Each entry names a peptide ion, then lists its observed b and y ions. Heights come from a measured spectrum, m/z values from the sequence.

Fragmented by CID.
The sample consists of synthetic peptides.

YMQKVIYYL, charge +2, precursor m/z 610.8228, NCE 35
1089.544 (190) (b8)
926.480 (999) (b7)
798.476 (110) (y6)
763.417 (809) (b6)
670.381 (30) (y5)
650.333 (140) (b5)
571.313 (90) (y4)
551.265 (50) (b4)
545.276 (519) (b8 2+)
529.291 (30) (y8 2+)
463.744 (100) (b7 2+)
458.229 (410) (y3)
423.170 (60) (b3)
295.165 (430) (y2)

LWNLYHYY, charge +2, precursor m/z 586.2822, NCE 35
1058.473 (40) (y7)
990.483 (110) (b7)
872.394 (999) (y6)
827.420 (110) (b6)
758.351 (200) (y5)
690.361 (40) (b5)
645.267 (340) (y4)
529.740 (60) (y7 2+)
527.298 (160) (b4)
495.745 (210) (b7 2+)
482.203 (150) (y3)
414.214 (200) (b3)
345.145 (70) (y2)
300.171 (400) (b2)
182.081 (50) (y1)

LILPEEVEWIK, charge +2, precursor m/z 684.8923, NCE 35
1222.672 (30) (b10)
1142.609 (280) (y9)
1109.588 (20) (b9)
1029.525 (999) (y8)
932.472 (20) (y7)
923.508 (20) (b8)
803.430 (30) (y6)
794.466 (40) (b7)
674.387 (20) (y5)
628.350 (40) (y10 2+)
575.319 (40) (y4)
571.808 (859) (y9 2+)
566.355 (10) (b5)
515.266 (290) (y8 2+)
446.276 (20) (y3)
340.259 (120) (b3)
260.197 (20) (y2)
227.175 (150) (b2)

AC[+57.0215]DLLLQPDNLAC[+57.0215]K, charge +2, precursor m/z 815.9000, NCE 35
1484.687 (80) (b13)
1399.725 (40) (y12)
1324.657 (100) (b12)
1284.698 (40) (y11)
1253.620 (90) (b11)
1171.614 (220) (y10)
1140.535 (40) (b10)
1058.530 (719) (y9)
1026.492 (30) (b9)
945.446 (839) (y8)
911.466 (20) (b8)
780.381 (30) (y13 2+)
720.334 (60) (y6)
700.366 (30) (y12 2+)
686.354 (999) (b6)
642.853 (20) (y11 2+)
605.308 (260) (y5)
586.311 (20) (y10 2+)
573.270 (410) (b5)
529.769 (20) (y9 2+)
491.265 (70) (y4)
460.186 (130) (b4)
378.181 (130) (y3)
347.102 (80) (b3)
307.143 (130) (y2)

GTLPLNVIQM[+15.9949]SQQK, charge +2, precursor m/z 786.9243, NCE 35
1426.736 (30) (b13)
1301.688 (90) (y11)
1298.677 (30) (b12)
1170.619 (20) (b11)
1091.551 (100) (y9)
1083.587 (50) (b10)
977.508 (60) (y8)
936.551 (30) (b9)
878.440 (230) (y7)
808.493 (40) (b8)
765.356 (160) (y6)
758.414 (30) (y13 2+)
707.890 (140) (y12 2+)
695.409 (60) (b7)
651.348 (999) (y11 2+)
637.297 (80) (y5)
596.340 (20) (b6)
490.262 (70) (y4)
403.230 (20) (y3)
275.171 (10) (y2)

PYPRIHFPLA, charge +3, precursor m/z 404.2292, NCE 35
561.316 (999) (b9 2+)
557.314 (27) (y9 2+)
504.774 (526) (b8 2+)
475.782 (162) (y8 2+)
456.248 (851) (b7 2+)
447.260 (27) (y4)
382.714 (95) (b6 2+)
300.192 (67) (y3)
261.123 (27) (b2)
203.139 (13) (y2)